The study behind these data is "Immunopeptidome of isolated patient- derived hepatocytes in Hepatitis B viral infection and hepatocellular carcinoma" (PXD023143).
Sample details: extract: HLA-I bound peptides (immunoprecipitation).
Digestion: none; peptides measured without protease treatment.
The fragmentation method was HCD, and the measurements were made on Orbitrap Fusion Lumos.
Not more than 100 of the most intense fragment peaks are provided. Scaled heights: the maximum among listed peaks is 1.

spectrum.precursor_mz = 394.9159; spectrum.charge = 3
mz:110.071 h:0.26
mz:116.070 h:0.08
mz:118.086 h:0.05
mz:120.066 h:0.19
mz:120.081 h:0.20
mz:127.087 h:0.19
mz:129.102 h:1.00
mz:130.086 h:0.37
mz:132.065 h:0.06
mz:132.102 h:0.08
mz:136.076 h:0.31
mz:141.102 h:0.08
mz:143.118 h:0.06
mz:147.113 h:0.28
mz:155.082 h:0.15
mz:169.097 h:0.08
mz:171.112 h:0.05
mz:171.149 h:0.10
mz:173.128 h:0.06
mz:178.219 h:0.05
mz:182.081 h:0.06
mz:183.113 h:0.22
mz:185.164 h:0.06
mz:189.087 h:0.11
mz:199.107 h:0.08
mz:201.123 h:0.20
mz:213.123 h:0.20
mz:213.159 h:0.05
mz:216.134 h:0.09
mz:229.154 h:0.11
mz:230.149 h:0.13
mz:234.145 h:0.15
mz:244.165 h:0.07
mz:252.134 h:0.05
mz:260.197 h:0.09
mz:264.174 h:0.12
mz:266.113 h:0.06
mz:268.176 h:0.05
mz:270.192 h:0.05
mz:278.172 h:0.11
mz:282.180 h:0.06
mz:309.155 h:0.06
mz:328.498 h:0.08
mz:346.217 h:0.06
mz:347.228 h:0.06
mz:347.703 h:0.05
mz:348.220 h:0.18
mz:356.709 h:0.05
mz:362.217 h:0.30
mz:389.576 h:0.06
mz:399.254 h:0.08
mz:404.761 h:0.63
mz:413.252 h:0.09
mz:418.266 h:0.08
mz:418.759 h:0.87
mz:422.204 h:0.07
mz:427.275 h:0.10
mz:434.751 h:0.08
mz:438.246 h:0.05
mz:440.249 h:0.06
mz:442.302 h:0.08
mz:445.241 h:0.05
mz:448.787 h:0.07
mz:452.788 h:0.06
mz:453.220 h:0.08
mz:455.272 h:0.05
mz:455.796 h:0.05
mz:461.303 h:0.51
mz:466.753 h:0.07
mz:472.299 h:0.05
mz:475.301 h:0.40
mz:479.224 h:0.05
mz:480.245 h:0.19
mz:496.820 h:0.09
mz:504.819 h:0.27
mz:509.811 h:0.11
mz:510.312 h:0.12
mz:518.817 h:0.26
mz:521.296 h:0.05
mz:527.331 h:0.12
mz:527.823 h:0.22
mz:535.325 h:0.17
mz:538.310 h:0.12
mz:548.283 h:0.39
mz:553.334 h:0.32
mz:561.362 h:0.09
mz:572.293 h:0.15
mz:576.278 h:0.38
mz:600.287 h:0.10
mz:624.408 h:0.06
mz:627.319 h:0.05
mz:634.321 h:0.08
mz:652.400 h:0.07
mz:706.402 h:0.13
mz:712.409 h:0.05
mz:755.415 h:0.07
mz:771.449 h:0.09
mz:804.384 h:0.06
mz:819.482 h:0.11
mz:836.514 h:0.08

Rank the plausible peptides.
RIREPALLSK (99%)

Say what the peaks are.
y1 147.113 | y2 234.145 | y3 347.228 | b2 270.192 | b4++ 278.172 | b6++ 362.217 | b7 836.514 | b7++ 418.759 | b8++ 475.301 | b9++ 518.817 | y1-H2O 129.102 | y1-NH3 130.086 | y2-H2O 216.134 | y4-H2O 442.302 | b2-NH3++ 127.087 | b4-NH3 538.310 | b6-NH3 706.402 | b7-NH3 819.482 | b9-H2O++ 509.811 | internal PAL 282.180 | b9-H2O++ isotope 510.312

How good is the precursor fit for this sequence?
Expected m/z 394.9154; deviation +1.2 ppm.

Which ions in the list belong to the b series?
b2, b4, b6, b7, b8 and b9.

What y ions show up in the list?
y1, y2 and y3.

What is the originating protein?
Helicase-like transcription factor (HLTF, Q14527), residues 514 to 523.